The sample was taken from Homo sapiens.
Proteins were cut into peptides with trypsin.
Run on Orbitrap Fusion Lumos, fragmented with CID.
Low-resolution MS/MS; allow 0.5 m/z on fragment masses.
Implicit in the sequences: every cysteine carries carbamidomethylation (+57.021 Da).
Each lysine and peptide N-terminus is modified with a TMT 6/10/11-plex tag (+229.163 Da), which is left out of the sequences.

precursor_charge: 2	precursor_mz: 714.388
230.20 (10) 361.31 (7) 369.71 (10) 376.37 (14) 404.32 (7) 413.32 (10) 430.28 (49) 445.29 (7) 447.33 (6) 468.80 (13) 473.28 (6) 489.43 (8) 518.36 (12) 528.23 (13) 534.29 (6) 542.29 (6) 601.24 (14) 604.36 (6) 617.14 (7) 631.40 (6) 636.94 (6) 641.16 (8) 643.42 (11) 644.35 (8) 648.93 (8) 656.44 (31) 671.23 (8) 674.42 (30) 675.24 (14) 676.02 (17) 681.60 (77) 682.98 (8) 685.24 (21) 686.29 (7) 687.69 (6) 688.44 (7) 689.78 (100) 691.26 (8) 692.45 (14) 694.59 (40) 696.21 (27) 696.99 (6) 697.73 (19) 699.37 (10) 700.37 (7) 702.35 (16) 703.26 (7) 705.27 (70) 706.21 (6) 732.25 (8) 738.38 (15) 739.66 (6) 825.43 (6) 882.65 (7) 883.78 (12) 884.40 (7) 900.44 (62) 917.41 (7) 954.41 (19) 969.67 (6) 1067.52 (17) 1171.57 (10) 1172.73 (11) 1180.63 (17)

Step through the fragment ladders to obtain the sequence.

Converting the precursor at m/z 714.388 (2+) to neutral mass gives 1426.761 Da.

y ladder (C-terminus first), start = water + proton (19.018):
y1 376.37: +357.35 = K(+229.16)
y2 447.33: +70.96 = A
y3 518.36: +71.03 = A
y4 631.40: +113.04 = L/I
y(n) 900.44: +269.04 = a gap that may be L/I + R (this step gives no order)
y(n) 1067.52: +167.08 = an unread stretch
Gap between the last y ion and the whole peptide (MH+): 360.25 = M with the terminal +229.16

Take a proton (1.007) as the start and read the b series from the N-terminus:
b1 361.31: +360.30 = M with the terminal +229.16
b(n) 528.23: +166.92 = an unread stretch
b(n) 696.21: +167.98 = a gap that may be A + P (this step gives no order)

Given the precursor mass, the b ion at 696.21 and the y ion at 631.40 break bonds that are 101.17 apart: T

The steps fix M<166.92><167.98>TLAAK, where a mass stands for residues that they leave open. Mass does not tell L from I, so L stands for either.

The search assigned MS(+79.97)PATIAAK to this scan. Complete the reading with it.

S(+79.97) weighs 166.998, for the gap of 166.92.
PA weighs 168.090, for the gap of 167.98.
The peptide's calculated mass is 1426.766 Da.

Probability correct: 0.99
Assignments: 361.31 -> b1, 376.37 -> y1, 430.28 -> b2-H3PO4, 447.33 -> y2, 518.36 -> y3, 528.23 -> b2, 534.29 -> y8 2+, 631.40 -> y4, 696.21 -> b4, 699.37 -> b5-H3PO4, 705.27 -> parent-H2O 2+, 900.44 -> y7, 954.41 -> b8-H3PO4, 969.67 -> y8-H3PO4, 1067.52 -> y8